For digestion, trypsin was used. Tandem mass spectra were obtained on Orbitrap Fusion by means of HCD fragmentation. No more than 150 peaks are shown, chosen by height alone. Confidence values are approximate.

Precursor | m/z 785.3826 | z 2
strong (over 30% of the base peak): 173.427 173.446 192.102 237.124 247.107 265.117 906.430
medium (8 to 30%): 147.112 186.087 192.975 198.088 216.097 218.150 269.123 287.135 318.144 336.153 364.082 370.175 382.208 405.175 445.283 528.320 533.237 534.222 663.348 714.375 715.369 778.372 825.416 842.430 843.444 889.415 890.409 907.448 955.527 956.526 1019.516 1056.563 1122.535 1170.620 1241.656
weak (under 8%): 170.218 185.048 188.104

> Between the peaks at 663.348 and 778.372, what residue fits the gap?
For a gap of 115.024, the match is aspartate (D), with residue mass 115.027.

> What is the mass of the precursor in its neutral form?
Multiplying (m/z − 1.00728) by 2 gives a neutral mass of 1568.751 Da.

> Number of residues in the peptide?
14 residues in total.

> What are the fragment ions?
147.11 y1, 186.09 internal-AN, 188.10 internal-NT-28, 198.09 internal-NT-18, 216.10 internal-NT, 218.15 y2, 237.12 a2, 247.11 b2-18, 265.12 b2, 269.12 internal-TAN-18, 287.14 internal-TAN, 318.14 b3-18, 336.15 b3, 445.28 y4, 533.24 b5-18, 534.22 b5-17, 663.35 y6, 714.38 y7-64, 778.37 y7, 842.43 y8-64, 889.42 b8-18, 906.43 y8, 1019.52 y9, 1056.56 y10-64

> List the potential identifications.
YTANTIQDAM[+15.9949]NLAK 0.99

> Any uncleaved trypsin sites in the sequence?
No site was missed.

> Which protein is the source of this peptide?
Flagellar biosynthesis protein FlhF (flhF, Q18D08), residues 6 to 19.

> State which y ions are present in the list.
y1, y2, y4, y6, y7, y8 and y9.